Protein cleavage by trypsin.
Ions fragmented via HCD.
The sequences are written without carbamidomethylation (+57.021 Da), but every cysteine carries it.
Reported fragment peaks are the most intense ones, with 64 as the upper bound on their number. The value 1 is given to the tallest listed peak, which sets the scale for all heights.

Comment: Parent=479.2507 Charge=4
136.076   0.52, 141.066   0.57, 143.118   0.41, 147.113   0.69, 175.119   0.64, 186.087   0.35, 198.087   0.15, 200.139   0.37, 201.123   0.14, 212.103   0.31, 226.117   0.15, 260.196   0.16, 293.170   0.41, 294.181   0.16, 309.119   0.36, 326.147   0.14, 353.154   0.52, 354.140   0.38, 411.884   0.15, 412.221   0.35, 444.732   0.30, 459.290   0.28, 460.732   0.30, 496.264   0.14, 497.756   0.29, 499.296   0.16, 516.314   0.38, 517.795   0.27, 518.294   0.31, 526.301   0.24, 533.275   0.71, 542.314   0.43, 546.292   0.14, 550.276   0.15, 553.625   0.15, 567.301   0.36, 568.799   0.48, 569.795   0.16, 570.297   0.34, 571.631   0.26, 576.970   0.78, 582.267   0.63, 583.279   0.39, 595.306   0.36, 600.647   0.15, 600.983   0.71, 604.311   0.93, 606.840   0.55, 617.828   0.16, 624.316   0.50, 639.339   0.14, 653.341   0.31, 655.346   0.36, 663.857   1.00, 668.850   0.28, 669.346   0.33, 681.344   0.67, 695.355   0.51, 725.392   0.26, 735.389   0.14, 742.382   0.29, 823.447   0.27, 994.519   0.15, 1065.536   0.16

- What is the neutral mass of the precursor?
  Subtract 1.00728 from the m/z and multiply the result by 4: 1912.974 Da.

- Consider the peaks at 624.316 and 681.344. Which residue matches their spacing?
  Gap of 57.028 observed, consistent with residue mass 57.021 for glycine (G).

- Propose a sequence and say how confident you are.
  GGAARPNGPAAGNKICQFK, very high, 99%

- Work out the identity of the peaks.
  147.113 is y1, 186.087 is b3, 226.117 is internal GPA, 294.181 is y2, 411.884 is y11^3+, 412.221 is y6^2+, 460.732 is b11^2+, 497.756 is y8^2+, 533.275 is y9^2+, 568.799 is y10^2+, 576.970 is y16^3+, 582.267 is y4, 600.647 is y17^3+, 624.316 is b7, 653.341 is a8, 681.344 is b8, 695.355 is y5, 823.447 is y6, 994.519 is y8, 1065.536 is y9

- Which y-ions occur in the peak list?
  y1, y2, y4, y5, y6, y8, y9, y10, y11, y16 and y17.

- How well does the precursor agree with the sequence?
  The calculated m/z comes out at 479.2495, for an error of +2.4 ppm.

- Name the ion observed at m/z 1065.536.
  You are looking at y9 at m/z 1065.536, which corresponds to the last 9 residues (AGNKICQFK), charge 1+.